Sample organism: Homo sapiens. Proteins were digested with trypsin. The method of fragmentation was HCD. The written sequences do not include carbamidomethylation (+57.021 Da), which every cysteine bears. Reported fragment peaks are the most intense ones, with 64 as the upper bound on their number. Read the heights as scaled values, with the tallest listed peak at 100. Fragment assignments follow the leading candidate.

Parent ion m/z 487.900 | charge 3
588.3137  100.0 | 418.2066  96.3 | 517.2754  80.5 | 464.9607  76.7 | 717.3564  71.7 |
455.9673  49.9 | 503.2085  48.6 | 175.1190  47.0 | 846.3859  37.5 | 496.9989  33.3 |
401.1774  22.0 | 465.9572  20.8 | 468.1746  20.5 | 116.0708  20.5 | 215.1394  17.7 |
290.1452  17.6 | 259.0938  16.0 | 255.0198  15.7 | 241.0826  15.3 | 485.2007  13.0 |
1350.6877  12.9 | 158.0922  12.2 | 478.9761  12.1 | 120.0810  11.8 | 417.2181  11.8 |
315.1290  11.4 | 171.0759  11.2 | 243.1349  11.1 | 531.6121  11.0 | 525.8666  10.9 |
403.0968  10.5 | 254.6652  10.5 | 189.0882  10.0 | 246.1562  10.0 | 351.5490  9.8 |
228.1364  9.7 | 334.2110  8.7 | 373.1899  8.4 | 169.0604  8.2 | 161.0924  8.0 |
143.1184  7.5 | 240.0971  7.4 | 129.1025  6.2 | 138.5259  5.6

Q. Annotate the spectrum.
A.
175.1190 y1
290.1452 y2
418.2066 y3
517.2754 y4
588.3137 y5
717.3564 y6
189.0882 b2
503.2085 b5
158.0922 y1-NH3
401.1774 y3-NH3
171.0759 b2-H2O
485.2007 b5-H2O
161.0924 a2
215.1394 internal-EL-CO
228.1364 internal-VQ
241.0826 internal-EE-H2O
243.1349 internal-EL
259.0938 internal-EE
315.1290 internal-GQE

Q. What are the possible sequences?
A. STGQELEEAVQN[Deamidated]R (0.98)